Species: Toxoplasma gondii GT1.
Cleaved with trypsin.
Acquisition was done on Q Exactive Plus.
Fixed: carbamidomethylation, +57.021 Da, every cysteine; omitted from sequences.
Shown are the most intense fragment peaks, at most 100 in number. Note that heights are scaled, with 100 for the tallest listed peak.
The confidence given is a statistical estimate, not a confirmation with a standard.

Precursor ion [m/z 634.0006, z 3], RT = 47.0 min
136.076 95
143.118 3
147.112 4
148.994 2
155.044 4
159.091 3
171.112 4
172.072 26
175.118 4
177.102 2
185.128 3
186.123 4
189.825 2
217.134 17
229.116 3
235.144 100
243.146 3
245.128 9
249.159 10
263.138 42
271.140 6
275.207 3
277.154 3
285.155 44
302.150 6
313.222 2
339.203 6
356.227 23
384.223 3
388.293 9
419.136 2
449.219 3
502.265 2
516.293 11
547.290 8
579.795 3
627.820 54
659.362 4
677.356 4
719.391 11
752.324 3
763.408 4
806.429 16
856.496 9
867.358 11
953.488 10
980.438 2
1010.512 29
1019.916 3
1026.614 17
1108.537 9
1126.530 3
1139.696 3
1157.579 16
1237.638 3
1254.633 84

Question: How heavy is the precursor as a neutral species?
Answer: Take the m/z, subtract 1.00728, multiply what remains by 3, and you get 1898.980 Da.

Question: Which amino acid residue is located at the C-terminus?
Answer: Lysine (K).

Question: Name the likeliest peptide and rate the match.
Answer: VYIGNVPFGFSSEDLKK, 99%

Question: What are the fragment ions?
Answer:
| m/z | ion |
|---|---|
| 136.08 | immonium Y |
| 143.12 | internal IG-28 |
| 147.11 | y1 |
| 171.11 | internal IG |
| 172.07 | internal GN |
| 229.12 | internal DL |
| 235.14 | a2 |
| 245.13 | b2-18 |
| 249.16 | internal YI-28 |
| 263.14 | b2 |
| 271.14 | internal GNV |
| 275.21 | y2 |
| 277.15 | internal YI |
| 285.16 | internal IGN |
| 302.15 | internal PFG |
| 384.22 | internal IGNV |
| 388.29 | y3 |
| 449.22 | internal PFGF |
| 547.29 | b5 |
| 627.82 | y11^2 |
| 677.36 | y12^2 |
| 719.39 | y6 |
| 806.43 | y7 |
| 953.49 | y8 |
| 1010.51 | y9 |
| 1157.58 | y10 |
| 1254.63 | y11 |

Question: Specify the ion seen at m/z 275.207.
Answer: The ion at m/z 275.207 is y2, corresponding to the last 2 residues (KK), charge 1+.

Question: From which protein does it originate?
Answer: RNA recognition motif-containing protein (TGGT1_202770, A0A125YTZ9), residues 251 to 267.